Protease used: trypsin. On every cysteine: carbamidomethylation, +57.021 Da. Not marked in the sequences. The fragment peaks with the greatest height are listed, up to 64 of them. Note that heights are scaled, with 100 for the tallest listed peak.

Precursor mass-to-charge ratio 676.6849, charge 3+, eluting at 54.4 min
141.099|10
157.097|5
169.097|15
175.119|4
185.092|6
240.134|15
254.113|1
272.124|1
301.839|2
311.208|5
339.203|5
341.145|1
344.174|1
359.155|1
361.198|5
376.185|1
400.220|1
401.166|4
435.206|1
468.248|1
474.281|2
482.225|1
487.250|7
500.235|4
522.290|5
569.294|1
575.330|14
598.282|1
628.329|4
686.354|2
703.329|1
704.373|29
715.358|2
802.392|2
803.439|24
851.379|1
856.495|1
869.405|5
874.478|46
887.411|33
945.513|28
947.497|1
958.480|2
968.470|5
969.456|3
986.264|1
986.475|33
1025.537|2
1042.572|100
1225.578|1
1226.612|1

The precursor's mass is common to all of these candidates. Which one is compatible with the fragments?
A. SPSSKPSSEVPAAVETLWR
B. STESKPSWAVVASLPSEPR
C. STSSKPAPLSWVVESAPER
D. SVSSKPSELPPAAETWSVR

A, that is, SPSSKPSSEVPAAVETLWR. Matches among the b and y ions: 15 for A, 1 for B, 1 for C and 2 for D.

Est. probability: 0.99
Peak annotations:
- y1, 175.119
- y2, 361.198
- y3, 474.281
- y4, 575.330
- y5, 704.373
- y6, 803.439
- y7, 874.478
- y8, 945.513
- y9, 1042.572
- b2, 185.092
- b3, 272.124
- b4, 359.155
- b5, 487.250
- b9, 887.411
- b10, 986.475
- y2-NH3, 344.174
- y9-NH3, 1025.537
- b3-H2O, 254.113
- b4-H2O, 341.145
- b9-H2O, 869.405
- b9-H2O²⁺, 435.206
- b10-H2O, 968.470
- b10-NH3, 969.456
- a2, 157.097
- a10, 958.480
- int(PA), 169.097
- int(PAA), 240.134
- int(VPAA), 339.203
- int(PSSK), 400.220
- int(PSSE), 401.166
- int(PAAVE), 468.248
- int(PSSEV), 500.235
- int(PAAVET), 569.294